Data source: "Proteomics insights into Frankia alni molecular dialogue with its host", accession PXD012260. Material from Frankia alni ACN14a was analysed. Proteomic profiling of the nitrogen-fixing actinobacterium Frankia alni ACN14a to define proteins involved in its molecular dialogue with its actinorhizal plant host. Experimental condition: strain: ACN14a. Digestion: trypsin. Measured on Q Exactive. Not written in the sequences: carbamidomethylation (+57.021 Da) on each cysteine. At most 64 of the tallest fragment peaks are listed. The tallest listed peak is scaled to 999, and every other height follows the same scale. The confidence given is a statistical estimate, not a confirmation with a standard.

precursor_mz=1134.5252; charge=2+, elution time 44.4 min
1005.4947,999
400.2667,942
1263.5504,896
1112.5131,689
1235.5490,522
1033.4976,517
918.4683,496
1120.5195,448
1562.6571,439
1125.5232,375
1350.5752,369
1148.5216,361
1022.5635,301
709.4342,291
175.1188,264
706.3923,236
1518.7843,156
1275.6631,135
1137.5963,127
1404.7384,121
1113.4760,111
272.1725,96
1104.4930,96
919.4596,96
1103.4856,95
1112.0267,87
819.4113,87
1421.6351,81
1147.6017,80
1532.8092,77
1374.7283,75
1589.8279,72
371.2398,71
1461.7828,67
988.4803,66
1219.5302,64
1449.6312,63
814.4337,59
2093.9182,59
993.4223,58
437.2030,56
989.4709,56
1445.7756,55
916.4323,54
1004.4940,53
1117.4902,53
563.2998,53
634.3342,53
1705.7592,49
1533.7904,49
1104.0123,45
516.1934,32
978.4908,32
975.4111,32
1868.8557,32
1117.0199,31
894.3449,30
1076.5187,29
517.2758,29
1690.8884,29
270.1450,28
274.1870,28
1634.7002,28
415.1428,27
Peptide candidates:
- TAYTLRPDDDDWGQAGTMVR	almost certain
Modifications: none; Formula: C96H146N28O34S; Monoisotopic mass: 2267.0277 Da; Precursor error: +3.6 ppm; Matched intensity: 61%; Backbone bonds with an ion: 11 of 19; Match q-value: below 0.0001
Assignments: 175.1188 [y1], 274.1870 [y2], 563.2998 [y5], 634.3342 [y6], 819.4113 [y8], 1005.4947 [y9], 1120.5195 [y10], 1235.5490 [y11], 1350.5752 [y12], 1562.6571 [y14], 916.4323 [y16++], 437.2030 [b4], 706.3923 [b6], 918.4683 [b8], 1033.4976 [b9], 1148.5216 [b10], 1263.5504 [b11], 1449.6312 [b12], 1634.7002 [b14], 1705.7592 [b15], 2093.9182 [b19], 1103.4856 [y10-NH3], 1421.6351 [a12], 1125.5232 [parent-H2O++], 371.2398 [TLR internal], 1104.4930 [y10-NH3 M+1]